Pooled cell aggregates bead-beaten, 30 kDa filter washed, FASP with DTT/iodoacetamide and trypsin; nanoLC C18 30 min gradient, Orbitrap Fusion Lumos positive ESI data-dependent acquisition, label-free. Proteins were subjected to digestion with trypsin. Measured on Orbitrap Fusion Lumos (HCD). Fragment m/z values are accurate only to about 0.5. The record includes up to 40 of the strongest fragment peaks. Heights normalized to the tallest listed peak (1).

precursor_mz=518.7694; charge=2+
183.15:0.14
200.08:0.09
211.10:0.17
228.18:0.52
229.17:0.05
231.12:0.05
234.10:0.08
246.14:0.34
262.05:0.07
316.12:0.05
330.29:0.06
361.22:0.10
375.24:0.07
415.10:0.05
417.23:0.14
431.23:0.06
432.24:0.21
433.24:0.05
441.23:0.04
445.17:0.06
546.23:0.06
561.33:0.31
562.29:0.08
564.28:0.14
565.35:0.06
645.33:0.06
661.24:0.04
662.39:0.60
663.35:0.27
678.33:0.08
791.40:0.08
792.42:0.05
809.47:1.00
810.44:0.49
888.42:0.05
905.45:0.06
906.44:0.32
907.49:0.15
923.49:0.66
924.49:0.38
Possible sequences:
1. INFTEADVK 99%
Modified residues: none
Theoretical neutral mass: 1035.5237 Da
Mass error: +0.6 ppm
Matched intensity: 81%
Bonds covered: 7 of 8
Assigned peaks:
  246.14 y2
  361.22 y3
  432.24 y4
  561.33 y5
  662.39 y6
  809.47 y7
  923.49 y8
  228.18 b2
  375.24 b3
  645.33 y6-NH3
  905.45 y8-H2O
  906.44 y8-NH3
  211.10 b2-NH3
  200.08 a2
  433.24 y4 isotope
  562.29 y5 isotope
  663.35 y6 isotope
  810.44 y7 isotope
  907.49 y8-NH3 isotope
  924.49 y8 isotope